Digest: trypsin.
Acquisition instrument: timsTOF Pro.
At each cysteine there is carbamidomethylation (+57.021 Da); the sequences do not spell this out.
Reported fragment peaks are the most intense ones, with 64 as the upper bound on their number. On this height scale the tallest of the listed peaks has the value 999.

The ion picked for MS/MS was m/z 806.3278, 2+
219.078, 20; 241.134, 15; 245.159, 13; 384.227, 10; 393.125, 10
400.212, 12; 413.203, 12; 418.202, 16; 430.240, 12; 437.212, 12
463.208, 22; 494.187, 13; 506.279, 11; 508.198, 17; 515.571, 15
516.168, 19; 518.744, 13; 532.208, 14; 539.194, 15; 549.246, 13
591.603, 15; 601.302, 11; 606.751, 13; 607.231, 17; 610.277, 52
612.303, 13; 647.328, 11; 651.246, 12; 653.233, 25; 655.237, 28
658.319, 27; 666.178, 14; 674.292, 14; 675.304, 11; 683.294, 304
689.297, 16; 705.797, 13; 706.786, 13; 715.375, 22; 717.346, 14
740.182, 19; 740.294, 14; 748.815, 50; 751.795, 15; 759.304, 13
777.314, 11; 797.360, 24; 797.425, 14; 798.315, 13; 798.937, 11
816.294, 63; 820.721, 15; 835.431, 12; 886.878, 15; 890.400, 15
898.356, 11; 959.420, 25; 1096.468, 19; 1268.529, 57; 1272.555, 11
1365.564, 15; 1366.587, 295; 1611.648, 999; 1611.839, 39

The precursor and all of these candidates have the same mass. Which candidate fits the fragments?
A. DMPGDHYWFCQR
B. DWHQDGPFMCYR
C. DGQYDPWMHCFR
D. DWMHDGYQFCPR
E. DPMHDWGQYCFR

Option A.

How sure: secure, 99%
Assigned peaks:
ion	m/z
a2	219.078
y3	463.208
WFC internal	494.187
b5	516.168
y4	610.277
b6	653.233
b10++	655.237
y10-H2O++	674.292
y10++	683.294
y11-NH3++	740.294
y11++	748.815
b7	816.294
y6	959.420
y7	1096.468
y9	1268.529
y10	1365.564
parent	1611.648